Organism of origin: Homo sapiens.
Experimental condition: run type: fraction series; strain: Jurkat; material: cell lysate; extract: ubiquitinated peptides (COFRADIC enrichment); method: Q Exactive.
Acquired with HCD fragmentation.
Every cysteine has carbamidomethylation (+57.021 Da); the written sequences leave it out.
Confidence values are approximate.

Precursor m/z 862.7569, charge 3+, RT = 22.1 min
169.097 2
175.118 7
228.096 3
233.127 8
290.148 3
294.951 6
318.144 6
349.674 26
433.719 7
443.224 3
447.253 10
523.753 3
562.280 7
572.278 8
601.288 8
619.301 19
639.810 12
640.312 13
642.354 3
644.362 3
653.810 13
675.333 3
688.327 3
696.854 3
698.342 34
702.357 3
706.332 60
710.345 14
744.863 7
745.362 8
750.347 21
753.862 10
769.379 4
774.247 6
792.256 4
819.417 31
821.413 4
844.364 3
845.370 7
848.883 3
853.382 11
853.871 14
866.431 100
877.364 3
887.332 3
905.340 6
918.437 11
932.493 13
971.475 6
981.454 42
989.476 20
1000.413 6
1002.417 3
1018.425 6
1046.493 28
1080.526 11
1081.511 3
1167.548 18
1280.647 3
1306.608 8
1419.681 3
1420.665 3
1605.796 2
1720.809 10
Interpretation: LQQHGGEPAAGPYLSVDPAPPAEER (confidence 0.99)
Modifications: none
Chemical formula: C113H172N32O38
Theoretical neutral mass: 2585.2510 Da
Intensity explained: 60%
Backbone bonds with an ion: 14 of 24
Organism: Homo sapiens
Observed mass: 2585.249 Da
Annotation: internal-PA = 169.097; y1 = 175.118; internal-GPY = 318.144; y6++ = 349.674; y8++ = 433.719; b11++ = 523.753; b12++ = 572.278; y5 = 601.288; b13++ = 653.810; internal-PYLSVD = 675.333; y6 = 698.342; b14++ = 710.345; b15-H2O++ = 744.863; b15-NH3++ = 745.362; b7 = 750.347; b15++ = 753.862; y7 = 769.379; y8 = 866.431; b9 = 918.437; b10-H2O = 971.475; y9 = 981.454; b10 = 989.476; b11 = 1046.493; y10 = 1080.526; y11 = 1167.548; y12 = 1280.647; b13 = 1306.608; b14 = 1419.681; b16 = 1605.796; b17 = 1720.809